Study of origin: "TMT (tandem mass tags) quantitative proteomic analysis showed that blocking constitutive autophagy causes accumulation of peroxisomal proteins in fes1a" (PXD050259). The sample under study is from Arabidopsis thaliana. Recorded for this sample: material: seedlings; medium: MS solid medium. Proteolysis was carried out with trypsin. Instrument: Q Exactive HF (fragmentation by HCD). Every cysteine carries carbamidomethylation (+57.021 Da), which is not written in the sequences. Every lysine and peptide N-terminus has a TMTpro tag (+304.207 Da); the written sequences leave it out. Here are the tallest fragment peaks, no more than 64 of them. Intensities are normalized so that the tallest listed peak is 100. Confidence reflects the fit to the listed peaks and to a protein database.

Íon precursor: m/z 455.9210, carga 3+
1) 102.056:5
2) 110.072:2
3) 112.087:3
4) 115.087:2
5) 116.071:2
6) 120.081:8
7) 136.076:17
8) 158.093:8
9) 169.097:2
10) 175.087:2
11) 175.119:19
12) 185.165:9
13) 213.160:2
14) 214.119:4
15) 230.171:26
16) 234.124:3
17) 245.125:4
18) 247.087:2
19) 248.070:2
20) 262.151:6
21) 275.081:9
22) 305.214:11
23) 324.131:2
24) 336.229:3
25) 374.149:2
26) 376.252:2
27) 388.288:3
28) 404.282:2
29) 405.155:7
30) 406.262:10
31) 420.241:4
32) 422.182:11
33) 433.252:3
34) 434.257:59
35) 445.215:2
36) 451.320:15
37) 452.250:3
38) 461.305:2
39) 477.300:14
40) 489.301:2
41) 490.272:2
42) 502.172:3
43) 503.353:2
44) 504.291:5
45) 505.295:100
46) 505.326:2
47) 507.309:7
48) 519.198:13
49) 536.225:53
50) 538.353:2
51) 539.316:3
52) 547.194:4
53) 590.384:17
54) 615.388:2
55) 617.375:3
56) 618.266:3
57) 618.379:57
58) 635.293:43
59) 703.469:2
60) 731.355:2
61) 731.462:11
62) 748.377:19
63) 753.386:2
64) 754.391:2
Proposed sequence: EAILVNCSR
Match probability: 99%
PTMs: only the fixed ones
Formula: C51[13C]7H101N15[15N]2O18S
Bond coverage: 8 of 8
Order not fixed by the main ion series: none
Fragment ions:
1) 102.056:5 imm E
2) 110.072:2 ?
3) 112.087:3 imm R-NH3
4) 115.087:2 ?
5) 116.071:2 ?
6) 120.081:8 ?
7) 136.076:17 ?
8) 158.093:8 y1-NH3
9) 169.097:2 ?
10) 175.087:2 ?
11) 175.119:19 y1
12) 185.165:9 int LV-CO
13) 213.160:2 int LV
14) 214.119:4 int VN
15) 230.171:26 ?
16) 234.124:3 ?
17) 245.125:4 y2-NH3
18) 247.087:2 int NC-CO
19) 248.070:2 int CS
20) 262.151:6 y2
21) 275.081:9 int NC
22) 305.214:11 tag ion
23) 324.131:2 ?
24) 336.229:3 ?
25) 374.149:2 int VNC
26) 376.252:2 ?
27) 388.288:3 ?
28) 404.282:2 ?
29) 405.155:7 y3-NH3
30) 406.262:10 a1
31) 420.241:4 ?
32) 422.182:11 y3
33) 433.252:3 ?
34) 434.257:59 b1
35) 445.215:2 ?
36) 451.320:15 ?
37) 452.250:3 ?
38) 461.305:2 ?
39) 477.300:14 a2
40) 489.301:2 ?
41) 490.272:2 ?
42) 502.172:3 ?
43) 503.353:2 ?
44) 504.291:5 ?
45) 505.295:100 b2
46) 505.326:2 ?
47) 507.309:7 ?
48) 519.198:13 y4-NH3
49) 536.225:53 y4
50) 538.353:2 ?
51) 539.316:3 ?
52) 547.194:4 ?
53) 590.384:17 a3
54) 615.388:2 ?
55) 617.375:3 ?
56) 618.266:3 y5-NH3
57) 618.379:57 b3
58) 635.293:43 y5
59) 703.469:2 a4
60) 731.355:2 y6-NH3
61) 731.462:11 b4
62) 748.377:19 y6
63) 753.386:2 ?
64) 754.391:2 ?